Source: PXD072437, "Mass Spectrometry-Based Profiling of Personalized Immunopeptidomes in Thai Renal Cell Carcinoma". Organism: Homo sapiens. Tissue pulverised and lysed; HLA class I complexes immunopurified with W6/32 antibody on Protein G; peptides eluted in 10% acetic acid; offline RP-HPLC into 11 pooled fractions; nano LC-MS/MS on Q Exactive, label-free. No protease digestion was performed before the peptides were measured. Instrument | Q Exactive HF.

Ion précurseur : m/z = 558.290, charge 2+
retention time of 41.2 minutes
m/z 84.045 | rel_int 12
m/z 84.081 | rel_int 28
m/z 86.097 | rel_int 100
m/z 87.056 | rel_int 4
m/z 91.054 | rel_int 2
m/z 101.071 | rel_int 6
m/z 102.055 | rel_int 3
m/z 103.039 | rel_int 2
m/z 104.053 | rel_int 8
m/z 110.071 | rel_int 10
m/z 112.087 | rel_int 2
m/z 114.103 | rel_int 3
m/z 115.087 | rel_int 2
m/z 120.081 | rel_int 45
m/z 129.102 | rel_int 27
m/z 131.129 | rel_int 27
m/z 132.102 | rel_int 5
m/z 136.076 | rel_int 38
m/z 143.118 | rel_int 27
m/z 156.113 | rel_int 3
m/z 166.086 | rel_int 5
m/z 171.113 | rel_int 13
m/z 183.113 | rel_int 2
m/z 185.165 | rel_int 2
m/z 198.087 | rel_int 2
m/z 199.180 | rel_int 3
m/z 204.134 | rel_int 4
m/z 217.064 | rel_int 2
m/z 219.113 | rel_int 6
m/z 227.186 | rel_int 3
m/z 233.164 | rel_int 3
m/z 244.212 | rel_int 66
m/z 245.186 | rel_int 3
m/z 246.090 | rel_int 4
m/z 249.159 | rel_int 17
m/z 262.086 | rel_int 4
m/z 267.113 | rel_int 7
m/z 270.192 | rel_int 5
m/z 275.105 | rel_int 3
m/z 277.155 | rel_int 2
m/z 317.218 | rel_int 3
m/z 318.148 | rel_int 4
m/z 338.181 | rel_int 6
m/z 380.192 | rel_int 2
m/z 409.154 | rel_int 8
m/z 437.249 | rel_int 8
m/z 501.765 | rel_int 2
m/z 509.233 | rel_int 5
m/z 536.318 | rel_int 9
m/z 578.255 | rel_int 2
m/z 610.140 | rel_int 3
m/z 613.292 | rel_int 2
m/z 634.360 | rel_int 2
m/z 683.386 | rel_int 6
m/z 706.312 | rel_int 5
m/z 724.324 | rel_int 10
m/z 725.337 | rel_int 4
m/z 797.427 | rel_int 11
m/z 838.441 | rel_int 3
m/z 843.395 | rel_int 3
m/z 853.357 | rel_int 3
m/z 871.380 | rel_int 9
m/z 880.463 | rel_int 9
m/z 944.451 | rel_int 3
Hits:
1. HELESQFIL: 99%
Modifications: none
Cleavages seen: 6 of 8
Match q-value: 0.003
Protein: Transcription initiation factor TFIID subunit 7 (TAF7, Q15545)
Residues: 10-18
Measured neutral mass: 1114.565 Da
Ions assigned: 132.10 y1, 245.19 y2, 267.11 b2, 380.19 b3, 509.23 b4, 724.32 b6, 871.38 b7, 578.26 b5-H2O, 706.31 b6-H2O, 843.40 a7, 84.05 imm E-H2O, 86.10 imm L/I, 101.07 imm Q, 102.06 imm E, 110.07 imm H, 120.08 imm F